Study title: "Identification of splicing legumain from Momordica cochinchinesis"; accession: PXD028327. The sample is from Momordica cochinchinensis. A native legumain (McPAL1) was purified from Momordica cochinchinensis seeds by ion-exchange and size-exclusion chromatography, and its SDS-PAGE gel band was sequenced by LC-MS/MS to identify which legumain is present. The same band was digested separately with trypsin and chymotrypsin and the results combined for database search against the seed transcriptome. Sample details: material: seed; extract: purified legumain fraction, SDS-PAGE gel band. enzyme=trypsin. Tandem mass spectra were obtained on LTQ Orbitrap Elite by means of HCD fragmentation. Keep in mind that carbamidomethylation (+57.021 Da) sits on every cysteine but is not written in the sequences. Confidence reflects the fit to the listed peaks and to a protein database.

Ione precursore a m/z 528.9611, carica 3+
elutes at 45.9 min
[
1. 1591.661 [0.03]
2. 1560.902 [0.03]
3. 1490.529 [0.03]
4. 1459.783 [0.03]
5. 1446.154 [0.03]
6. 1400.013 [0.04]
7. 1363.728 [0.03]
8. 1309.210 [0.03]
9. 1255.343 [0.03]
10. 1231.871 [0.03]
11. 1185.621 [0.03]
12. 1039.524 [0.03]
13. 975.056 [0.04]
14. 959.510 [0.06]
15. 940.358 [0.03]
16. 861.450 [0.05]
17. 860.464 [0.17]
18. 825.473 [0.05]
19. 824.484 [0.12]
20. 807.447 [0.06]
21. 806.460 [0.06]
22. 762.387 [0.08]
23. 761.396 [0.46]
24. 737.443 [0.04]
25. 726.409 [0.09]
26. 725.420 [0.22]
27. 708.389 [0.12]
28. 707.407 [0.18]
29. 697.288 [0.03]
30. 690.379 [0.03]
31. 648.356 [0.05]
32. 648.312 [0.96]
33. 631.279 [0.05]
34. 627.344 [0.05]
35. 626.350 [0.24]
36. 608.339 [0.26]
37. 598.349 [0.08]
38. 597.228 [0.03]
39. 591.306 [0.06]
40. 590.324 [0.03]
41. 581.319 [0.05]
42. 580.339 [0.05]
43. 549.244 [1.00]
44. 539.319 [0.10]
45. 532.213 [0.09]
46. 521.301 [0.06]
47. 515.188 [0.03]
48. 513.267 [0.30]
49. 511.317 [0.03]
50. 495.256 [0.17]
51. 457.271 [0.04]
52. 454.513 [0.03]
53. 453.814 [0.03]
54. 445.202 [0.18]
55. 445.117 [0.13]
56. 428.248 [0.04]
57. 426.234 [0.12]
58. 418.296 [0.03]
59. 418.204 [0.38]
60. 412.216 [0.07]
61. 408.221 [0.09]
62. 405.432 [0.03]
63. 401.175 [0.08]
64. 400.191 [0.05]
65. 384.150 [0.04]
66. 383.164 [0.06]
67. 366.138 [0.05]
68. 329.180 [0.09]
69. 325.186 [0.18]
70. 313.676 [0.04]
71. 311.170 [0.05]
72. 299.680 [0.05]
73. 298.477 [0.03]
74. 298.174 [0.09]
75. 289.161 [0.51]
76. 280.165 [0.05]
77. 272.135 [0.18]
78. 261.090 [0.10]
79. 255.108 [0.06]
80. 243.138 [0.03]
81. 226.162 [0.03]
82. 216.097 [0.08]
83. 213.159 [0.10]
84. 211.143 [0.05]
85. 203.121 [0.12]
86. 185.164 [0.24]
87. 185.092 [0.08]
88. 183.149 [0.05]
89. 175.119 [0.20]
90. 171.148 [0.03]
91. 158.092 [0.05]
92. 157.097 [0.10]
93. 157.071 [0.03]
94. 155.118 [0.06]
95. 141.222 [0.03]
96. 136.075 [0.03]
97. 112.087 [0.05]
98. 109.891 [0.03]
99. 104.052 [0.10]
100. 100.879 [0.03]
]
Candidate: SPINTIVVLVMENR
Confidence: 99%
Next best: nothing close
PTMs: none; Theoretical neutral mass: 1583.8705 Da; Precursor error: -5.7 ppm; Backbone bonds with an ion: 12 of 13
Marked peaks:
y1 +R 175.119
y2 +N 289.161
y3 +E 418.204
y4 +M 549.244
y5 +V 648.312
y6 +L 761.396
y7 +V 860.464
b2 +SP 185.092
b3 +I 298.174
b4 +N 412.216
b5 +T 513.267
b6 +I 626.350
b7 +V 725.420
b8 +V 824.484
y1-NH3 158.092
y2-NH3 272.135
y3-H2O 400.191
y3-NH3 401.175
y4-NH3 532.213
y5-NH3 631.279
b3-H2O 280.165
b5-H2O 495.256
b6-H2O 608.339
b7-H2O 707.407
b7-NH3 708.389
a2 157.097
internal-PI-CO 183.149
internal-IV-CO 185.164
internal-PI 211.143
internal-IV 213.159
internal-NT 216.097
internal-ME 261.090
internal-INT-H2O 311.170
internal-PIN 325.186
internal-INT 329.180
internal-PINT 426.234
internal-NTIV 428.248
internal-PINTI 539.319
immonium M 104.052
immonium R-NH3 112.087